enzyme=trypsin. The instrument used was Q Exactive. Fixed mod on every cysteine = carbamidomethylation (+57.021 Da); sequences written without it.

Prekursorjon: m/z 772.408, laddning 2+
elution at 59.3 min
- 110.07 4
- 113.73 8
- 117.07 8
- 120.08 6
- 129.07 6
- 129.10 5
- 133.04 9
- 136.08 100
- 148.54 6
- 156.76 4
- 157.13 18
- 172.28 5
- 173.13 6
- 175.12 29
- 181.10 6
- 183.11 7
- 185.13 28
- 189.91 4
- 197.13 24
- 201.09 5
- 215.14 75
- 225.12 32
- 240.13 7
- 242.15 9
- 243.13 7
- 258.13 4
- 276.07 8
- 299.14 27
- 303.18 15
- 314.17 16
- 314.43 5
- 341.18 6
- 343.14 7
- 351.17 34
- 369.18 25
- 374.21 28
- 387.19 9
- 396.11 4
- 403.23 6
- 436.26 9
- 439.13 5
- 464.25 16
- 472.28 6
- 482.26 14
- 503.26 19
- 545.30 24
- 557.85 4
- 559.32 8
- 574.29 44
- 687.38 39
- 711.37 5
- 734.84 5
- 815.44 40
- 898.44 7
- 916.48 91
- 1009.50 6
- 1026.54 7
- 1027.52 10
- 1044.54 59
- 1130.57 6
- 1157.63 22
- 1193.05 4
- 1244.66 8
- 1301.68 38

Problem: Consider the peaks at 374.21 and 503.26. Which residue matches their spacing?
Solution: Delta = 129.05; match: glutamate (E) (residue mass 129.04).

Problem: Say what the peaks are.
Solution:
175.12,y1
303.18,y2
374.21,y3
503.26,y4
574.29,y5
687.38,y6
815.44,y7
916.48,y8
1044.54,y9
1157.63,y10
1244.66,y11
1301.68,y12
243.13,b2
387.19,b4
1026.54,y9-18
1027.52,y9-17
225.12,b2-18
369.18,b4-18
482.26,b5-18
711.37,b7-18
215.14,a2
157.13,int LA-28
185.13,int LA
201.09,int AE
242.15,int LQ
314.17,int LAE

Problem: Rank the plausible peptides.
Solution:
  EIGSLQTQLAEAQR (confident)

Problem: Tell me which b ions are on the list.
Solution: b2 and b4.

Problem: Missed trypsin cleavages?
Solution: Zero.